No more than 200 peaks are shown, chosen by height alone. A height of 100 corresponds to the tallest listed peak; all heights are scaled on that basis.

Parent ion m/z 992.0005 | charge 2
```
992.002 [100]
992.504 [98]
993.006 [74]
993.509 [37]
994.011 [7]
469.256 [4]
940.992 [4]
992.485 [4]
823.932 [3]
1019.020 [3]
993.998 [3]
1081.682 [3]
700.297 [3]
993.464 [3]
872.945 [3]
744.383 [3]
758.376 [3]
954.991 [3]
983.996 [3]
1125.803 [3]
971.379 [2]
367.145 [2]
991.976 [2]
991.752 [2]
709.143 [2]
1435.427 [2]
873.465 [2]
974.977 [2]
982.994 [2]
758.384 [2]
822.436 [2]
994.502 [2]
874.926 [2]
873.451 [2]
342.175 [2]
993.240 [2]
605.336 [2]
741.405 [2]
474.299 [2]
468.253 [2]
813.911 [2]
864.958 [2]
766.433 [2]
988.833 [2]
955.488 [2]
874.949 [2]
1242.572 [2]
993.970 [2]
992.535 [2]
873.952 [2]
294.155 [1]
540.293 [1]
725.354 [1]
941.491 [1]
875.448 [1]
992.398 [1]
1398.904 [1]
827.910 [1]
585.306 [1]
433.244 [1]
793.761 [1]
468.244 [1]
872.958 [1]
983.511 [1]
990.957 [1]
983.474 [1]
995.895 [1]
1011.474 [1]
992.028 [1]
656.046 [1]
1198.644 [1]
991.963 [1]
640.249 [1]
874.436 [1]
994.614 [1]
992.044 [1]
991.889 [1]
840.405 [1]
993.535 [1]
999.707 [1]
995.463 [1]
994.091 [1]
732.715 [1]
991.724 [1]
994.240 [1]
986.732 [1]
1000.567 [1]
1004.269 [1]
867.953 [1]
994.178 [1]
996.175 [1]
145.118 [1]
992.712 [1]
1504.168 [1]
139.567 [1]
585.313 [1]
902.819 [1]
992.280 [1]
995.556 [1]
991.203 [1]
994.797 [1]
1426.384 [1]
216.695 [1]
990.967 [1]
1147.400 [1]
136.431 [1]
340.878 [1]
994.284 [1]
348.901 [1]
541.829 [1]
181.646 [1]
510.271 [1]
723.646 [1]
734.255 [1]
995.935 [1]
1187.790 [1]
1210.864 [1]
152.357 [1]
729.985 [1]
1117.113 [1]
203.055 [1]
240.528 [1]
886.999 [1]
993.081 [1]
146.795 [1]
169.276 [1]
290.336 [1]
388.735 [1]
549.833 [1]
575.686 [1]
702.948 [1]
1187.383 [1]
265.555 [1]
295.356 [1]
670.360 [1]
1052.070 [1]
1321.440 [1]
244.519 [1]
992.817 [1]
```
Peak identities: y4 (468.24) | y6 +WA (725.35) | y10 (1242.57) | b3 +VHG (294.16) | b5 +YK (585.31) | b7 +GV (741.41) | b13 2+ (758.38) | b15 2+ +KT (872.95) | b14-NH3 2+ (813.91) | parent-H2O 2+ (982.99) | parent-NH3 2+ (983.47) | b15 2+ iso1 (873.45) | b15 2+ iso2 (873.95)
Assignment: VHGYKGVQFQNWAKTYG, 90%
Modified residues: none
Precursor mass error: +3.3 ppm
Backbone bonds with an ion: 6 of 16
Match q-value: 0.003
From protein: L-gulonolactone oxidase (Gulo, P58710)
Protein positions: 2-18
Measured neutral mass: 1981.986 Da

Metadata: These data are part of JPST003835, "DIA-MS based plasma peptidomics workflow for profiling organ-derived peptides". The sample is from Mus musculus. Recorded for this sample: material: liver; extract: endogenous peptide extract. Digestion: none; peptides measured without protease treatment. Instrument for these spectra: timsTOF HT.